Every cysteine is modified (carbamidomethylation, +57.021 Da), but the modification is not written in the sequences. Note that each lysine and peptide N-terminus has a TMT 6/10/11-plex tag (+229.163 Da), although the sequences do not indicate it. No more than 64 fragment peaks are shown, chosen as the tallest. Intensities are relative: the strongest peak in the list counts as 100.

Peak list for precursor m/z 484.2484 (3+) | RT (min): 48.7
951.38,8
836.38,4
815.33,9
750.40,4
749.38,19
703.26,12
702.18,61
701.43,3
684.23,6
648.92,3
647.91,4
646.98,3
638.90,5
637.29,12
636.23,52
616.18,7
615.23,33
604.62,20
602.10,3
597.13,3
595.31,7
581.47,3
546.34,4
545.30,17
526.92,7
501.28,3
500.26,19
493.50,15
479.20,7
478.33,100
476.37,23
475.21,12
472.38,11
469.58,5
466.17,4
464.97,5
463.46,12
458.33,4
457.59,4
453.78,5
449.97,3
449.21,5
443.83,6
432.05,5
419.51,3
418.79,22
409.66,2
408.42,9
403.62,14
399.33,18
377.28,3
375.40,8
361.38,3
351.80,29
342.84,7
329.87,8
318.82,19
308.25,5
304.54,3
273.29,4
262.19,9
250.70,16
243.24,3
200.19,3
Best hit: FVCISDTHSR
Estimated confidence: very high, 99%
Competing matches: n/a
Calculated monoisotopic mass: 1449.7237 Da
Precursor mass error: -0.3 ppm
Share of listed intensity explained: 71%
From protein: Metallophosphoesterase MPPED2 (Mpped2, Q9CZJ0)
Location: 60-69
Species: Mus musculus
What each peak is:
951.38,8 <b6>
836.38,4 <b5>
815.33,9 <y7>
750.40,4 <b4 iso1>
749.38,19 <b4>
703.26,12 <y6 iso1>
702.18,61 <y6>
701.43,3 <?>
684.23,6 <?>
648.92,3 <?>
647.91,4 <?>
646.98,3 <?>
638.90,5 <b9++>
637.29,12 <b3 iso1>
636.23,52 <b3>
616.18,7 <y5 iso1>
615.23,33 <y5>
604.62,20 <?>
602.10,3 <?>
597.13,3 <?>
595.31,7 <b8++>
581.47,3 <?>
546.34,4 <?>
545.30,17 <?>
526.92,7 <b7++>
501.28,3 <y4 iso1>
500.26,19 <y4>
493.50,15 <?>
479.20,7 <?>
478.33,100 <prec-H2O+++>
476.37,23 <b6++ or b2>
475.21,12 <?>
472.38,11 <?>
469.58,5 <?>
466.17,4 <?>
464.97,5 <?>
463.46,12 <?>
458.33,4 <b2-H2O>
457.59,4 <?>
453.78,5 <?>
449.97,3 <?>
449.21,5 <?>
443.83,6 <?>
432.05,5 <?>
419.51,3 <?>
418.79,22 <b5++>
409.66,2 <?>
408.42,9 <y7++>
403.62,14 <?>
399.33,18 <y3 or y7-H2O++>
377.28,3 <b1>
375.40,8 <b4++>
361.38,3 <?>
351.80,29 <y6++>
342.84,7 <?>
329.87,8 <?>
318.82,19 <b3++>
308.25,5 <y5++>
304.54,3 <?>
273.29,4 <?>
262.19,9 <y2>
250.70,16 <y4++>
243.24,3 <?>
200.19,3 <?>

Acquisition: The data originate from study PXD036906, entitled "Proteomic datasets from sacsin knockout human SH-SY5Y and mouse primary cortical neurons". The specimen is from Mus musculus. Proteins were proteolysed with trypsin. The experiment used CID for fragmentation. Fragment tolerance: 0.5 m/z.